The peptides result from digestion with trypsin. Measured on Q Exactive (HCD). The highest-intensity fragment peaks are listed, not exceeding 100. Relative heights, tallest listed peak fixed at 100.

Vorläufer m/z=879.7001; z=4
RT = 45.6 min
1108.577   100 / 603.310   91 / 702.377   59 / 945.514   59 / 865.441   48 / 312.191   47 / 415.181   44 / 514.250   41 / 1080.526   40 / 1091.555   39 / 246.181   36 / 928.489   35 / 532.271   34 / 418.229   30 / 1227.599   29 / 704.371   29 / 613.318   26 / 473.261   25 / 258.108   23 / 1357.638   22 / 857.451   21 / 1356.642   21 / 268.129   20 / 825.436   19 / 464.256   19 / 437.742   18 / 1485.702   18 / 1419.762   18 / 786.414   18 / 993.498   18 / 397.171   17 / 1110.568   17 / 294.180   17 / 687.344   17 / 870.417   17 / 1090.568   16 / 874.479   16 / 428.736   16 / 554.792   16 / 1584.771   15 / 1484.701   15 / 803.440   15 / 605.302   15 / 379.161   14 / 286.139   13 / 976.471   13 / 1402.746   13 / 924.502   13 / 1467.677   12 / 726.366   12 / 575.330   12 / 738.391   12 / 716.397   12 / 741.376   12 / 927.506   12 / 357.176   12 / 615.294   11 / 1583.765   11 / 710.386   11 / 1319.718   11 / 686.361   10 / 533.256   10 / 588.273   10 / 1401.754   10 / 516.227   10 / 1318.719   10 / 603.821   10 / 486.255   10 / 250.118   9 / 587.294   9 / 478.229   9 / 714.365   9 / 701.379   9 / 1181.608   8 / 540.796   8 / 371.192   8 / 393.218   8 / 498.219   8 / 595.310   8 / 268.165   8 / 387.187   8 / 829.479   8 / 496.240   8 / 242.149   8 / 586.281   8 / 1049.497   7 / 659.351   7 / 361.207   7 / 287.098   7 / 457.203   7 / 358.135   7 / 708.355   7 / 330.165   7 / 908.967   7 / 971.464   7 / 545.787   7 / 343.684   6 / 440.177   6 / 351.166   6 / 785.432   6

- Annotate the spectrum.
    242.15 b2
  246.18 y2
  258.11 int(QE)
  268.13 int(TPS-H2O)
  286.14 int(TPS)
  287.10 int(NGD)
  294.18 int(PIT-H2O)
  312.19 int(PIT)
  330.17 int(TEV)
  343.68 b6-H2O++
  357.18 int(VQE)
  358.14 int(ANGD)
  361.21 y3
  371.19 b3
  379.16 int(SQY)
  387.19 int(TPST)
  393.22 b7-H2O++
  415.18 int(PSTE)
  418.23 y4
  428.74 b8-H2O++
  437.74 b8++
  464.26 b9-H2O++
  473.26 b9++
  478.23 int(SQYV)
  514.25 int(PSTEV)
  532.27 y5
  545.79 b10-H2O++
  554.79 b10++
  575.33 int(PHVVAA)
  586.28 y6-NH3
  587.29 b5-H2O
  588.27 b5-NH3
  603.31 y6
  605.30 b5
  613.32 int(PSTEVV)
  686.36 b6-H2O
  687.34 b6-NH3
  701.38 b13-H2O++
  702.38 y7
  704.37 b6
  710.39 b13++
  785.43 b7-H2O
  786.41 b7-NH3
  803.44 b7
  857.45 b8-NH3
  865.44 y8
  874.48 b8
  927.51 b9-H2O
  928.49 b9-NH3
  945.51 b9
  976.47 y9-NH3
  993.50 y9
  1080.53 y10
  1090.57 b10-H2O
  1091.56 b10-NH3
  1108.58 b10
  1227.60 y11
  1318.72 b12
  1319.72 b12 M+1
  1356.64 y12
  1357.64 y12 M+1
  1401.75 b13-H2O
  1402.75 b13-NH3
  1419.76 b13
  1467.68 y13-NH3
  1484.70 y13
  1485.70 y13 M+1
  1583.77 y14
  1584.77 y14 M+1

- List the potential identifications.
  QIEPHVVAAYPITPSTEVVQEFSQYVANGDVK 0.99

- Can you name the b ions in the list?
  b2, b3, b5, b6, b7, b8, b9, b10, b12 and b13.

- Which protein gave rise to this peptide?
  Pyruvate synthase subunit PorA (Pyruvate oxidoreductasealpha chain) (POR) (Pyruvic-ferredoxin oxidoreductase subunit alpha) (COPRO5265_1197, B5Y9Q8, Coprothermobacter proteolyticus), residues 17 to 48.

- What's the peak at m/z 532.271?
  The identity of the m/z 532.271 peak is y5: the last 5 residues (NGDVK), charge 1+.

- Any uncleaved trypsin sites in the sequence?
  No site was missed.